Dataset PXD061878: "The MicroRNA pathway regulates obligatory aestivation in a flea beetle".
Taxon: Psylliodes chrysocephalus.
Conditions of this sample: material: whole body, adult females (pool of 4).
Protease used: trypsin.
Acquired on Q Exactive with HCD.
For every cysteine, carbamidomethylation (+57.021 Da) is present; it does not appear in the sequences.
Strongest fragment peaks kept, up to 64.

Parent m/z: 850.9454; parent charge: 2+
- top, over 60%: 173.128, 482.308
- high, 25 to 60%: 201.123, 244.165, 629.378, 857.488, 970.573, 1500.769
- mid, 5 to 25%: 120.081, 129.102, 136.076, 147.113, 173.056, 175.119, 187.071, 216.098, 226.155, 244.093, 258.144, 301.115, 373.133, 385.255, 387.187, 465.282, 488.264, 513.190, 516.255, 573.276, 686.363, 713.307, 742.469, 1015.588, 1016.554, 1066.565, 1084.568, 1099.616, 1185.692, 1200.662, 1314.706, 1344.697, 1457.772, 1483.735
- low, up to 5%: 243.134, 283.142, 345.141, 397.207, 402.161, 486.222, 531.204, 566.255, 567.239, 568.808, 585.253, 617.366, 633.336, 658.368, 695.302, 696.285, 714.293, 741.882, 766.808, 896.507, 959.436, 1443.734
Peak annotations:
  120.081 F immonium
  173.128 a2
  175.119 y1
  187.071 int GE
  201.123 b2
  216.098 int NT
  243.134 int EI
  244.093 int EN
  258.144 b3
  301.115 int GEN
  345.141 int ENT
  385.255 y3
  387.187 b4
  402.161 int GENT
  465.282 y4-NH3
  482.308 y4
  585.253 b6-NH3
  629.378 y5
  713.307 b7-H2O
  714.293 b7-NH3
  741.882 y13-H2O^2
  857.488 y7
  959.436 b9
  970.573 y8
  1099.616 y9
  1200.662 y10
  1314.706 y11
  1483.735 y13-NH3
  1500.769 y13
Putative peptide: TVGENTEIDIFPPLR 99%
Calculated monoisotopic mass: 1699.8781 Da; Bond coverage: 12 of 14; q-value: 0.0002; Precursor neutral mass: 1699.876 Da; Stretches of unproven order: T1-V2, P13-L14